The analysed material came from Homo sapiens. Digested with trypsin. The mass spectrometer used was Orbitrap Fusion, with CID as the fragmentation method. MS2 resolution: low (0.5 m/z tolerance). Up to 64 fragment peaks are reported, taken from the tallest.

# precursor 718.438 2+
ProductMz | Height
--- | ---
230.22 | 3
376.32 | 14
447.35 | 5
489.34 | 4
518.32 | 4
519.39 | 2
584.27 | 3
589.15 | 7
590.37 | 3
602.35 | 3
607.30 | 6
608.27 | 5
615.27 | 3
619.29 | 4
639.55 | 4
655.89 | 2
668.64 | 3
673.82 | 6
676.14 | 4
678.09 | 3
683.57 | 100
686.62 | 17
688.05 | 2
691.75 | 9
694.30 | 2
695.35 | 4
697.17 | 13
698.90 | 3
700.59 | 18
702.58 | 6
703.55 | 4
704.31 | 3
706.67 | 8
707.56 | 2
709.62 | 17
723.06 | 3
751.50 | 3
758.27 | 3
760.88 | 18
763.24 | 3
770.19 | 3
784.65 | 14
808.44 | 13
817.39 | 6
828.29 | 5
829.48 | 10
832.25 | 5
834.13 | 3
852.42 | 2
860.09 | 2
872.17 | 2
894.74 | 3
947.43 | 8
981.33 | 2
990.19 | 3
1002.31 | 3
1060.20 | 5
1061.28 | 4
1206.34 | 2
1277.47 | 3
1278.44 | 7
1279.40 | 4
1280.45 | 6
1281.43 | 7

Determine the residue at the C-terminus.
It is lysine (K).

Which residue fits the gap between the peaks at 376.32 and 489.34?
Delta = 113.02; match: leucine or isoleucine (L/I) (residue mass 113.08).

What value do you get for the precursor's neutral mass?
Subtract 1.00728 from the m/z and multiply the result by 2: 1434.861 Da.

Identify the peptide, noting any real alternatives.
[TMT6plex]-GFGQGSALLK[TMT6plex], probability 0.99

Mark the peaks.
376.32 y1, 489.34 y2, 619.29 b4, 709.62 prec-H2O 2+, 763.24 b6, 947.43 b8